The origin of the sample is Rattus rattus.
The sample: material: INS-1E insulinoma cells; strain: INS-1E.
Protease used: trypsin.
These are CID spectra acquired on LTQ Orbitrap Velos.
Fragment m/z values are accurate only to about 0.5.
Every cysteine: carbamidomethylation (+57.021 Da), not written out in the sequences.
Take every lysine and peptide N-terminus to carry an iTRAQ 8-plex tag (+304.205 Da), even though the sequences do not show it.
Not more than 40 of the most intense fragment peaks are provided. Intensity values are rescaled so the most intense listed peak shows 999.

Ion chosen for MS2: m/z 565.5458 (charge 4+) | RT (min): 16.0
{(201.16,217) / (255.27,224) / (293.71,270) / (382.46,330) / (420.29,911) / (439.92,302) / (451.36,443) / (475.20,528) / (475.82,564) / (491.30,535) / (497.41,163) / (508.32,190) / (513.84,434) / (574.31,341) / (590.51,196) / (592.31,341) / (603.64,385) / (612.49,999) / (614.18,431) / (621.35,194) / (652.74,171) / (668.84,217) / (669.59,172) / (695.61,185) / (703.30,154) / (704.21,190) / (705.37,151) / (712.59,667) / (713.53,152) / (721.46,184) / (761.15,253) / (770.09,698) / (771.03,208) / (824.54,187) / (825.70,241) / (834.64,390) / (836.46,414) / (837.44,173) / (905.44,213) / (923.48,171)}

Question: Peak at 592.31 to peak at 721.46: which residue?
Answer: With a residue mass of 129.04, glutamate (E) matches the gap of 129.15.

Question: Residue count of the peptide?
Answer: Residues: 14.

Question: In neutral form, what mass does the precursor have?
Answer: It comes to 2258.154 Da, via (m/z − 1.00728) × 4.

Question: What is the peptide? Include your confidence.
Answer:
1. DATEDSITEDDKRR (0.99)

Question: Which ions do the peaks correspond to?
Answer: 382.46 = y3++, 439.92 = y4++, 497.41 = y5++, 612.49 = y7++, 668.84 = y8++, 712.59 = y9++, 770.09 = y10++, 513.84 = y10+++, 834.64 = y11++, 590.51 = y12+++, 614.18 = y13+++, 420.29 = b1, 491.30 = b2, 592.31 = b3, 721.46 = b4, 836.46 = b5, 923.48 = b6, 761.15 = y10-H2O++, 825.70 = y11-H2O++, 574.31 = b3-H2O, 905.44 = b6-H2O, 703.30 = b4-H2O or y9-H2O++, 837.44 = b5 13C

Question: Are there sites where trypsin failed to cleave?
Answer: The number of missed sites is 2: after K12 and R13.

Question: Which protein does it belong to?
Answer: Overexpressed in colon carcinoma 1 protein homolog (P0CD96, Rattus norvegicus), residues 23 to 36 (shared; other genes: 1).